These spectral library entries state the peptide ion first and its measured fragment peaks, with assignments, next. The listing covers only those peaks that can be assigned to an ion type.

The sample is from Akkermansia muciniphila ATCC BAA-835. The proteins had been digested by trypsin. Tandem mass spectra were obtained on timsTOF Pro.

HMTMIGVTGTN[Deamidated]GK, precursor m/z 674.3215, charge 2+
> 241.112=14 a2
> 269.107=38 b2
> 420.205=13 y4
> 477.233=15 y5
> 501.194=28 b4
> 578.275=31 y6
> 614.280=41 b5
> 677.338=13 y7
> 734.364=55 y8
> 847.455=22 y9
> 871.417=14 b8
> 1079.538=55 y11
> 1210.586=16 y12
> 1347.636=999 precursor
Estimated probability: 90%

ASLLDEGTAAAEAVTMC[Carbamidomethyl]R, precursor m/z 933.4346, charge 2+
> 254.150=37 b3-H2O
> 272.161=37 b3
> 385.246=77 b4
> 466.181=73 y3
> 482.252=36 b5-H2O
> 500.270=72 b5
> 567.234=381 y4
> 629.309=95 b6
> 666.305=154 y5
> 737.346=110 y6
> 769.382=48 b8-H2O
> 830.426=36 a9
> 840.416=99 b9-H2O
> 858.406=53 b9
> 866.378=90 y7
> 911.445=43 b10-H2O
> 924.905=42 precursor-NH3++
> 929.434=38 b10
> 937.413=190 y8
> 1008.454=283 y9
> 1594.722=146 y15
> 1865.865=999 precursor
Estimated probability: 99%

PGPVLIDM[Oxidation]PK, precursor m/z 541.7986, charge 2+
> 254.150=46 internal GPV
> 323.208=75 a4
> 351.202=76 b4
> 376.155=25 internal IDM[Oxidation]
> 391.200=73 y3
> 436.290=36 a5
> 442.229=31 y4-CH4SO
> 464.286=76 b5
> 506.226=126 y4
> 532.796=36 precursor-H2O++
> 555.315=63 y5-CH4SO
> 577.373=56 b6
> 619.309=317 y5
> 668.395=111 y6-CH4SO
> 692.393=26 b7
> 732.392=436 y6
> 831.457=127 y7
> 921.534=93 y9-CH4SO
> 928.516=451 y8
> 985.531=258 y9
> 1082.588=999 precursor
Estimated probability: 95%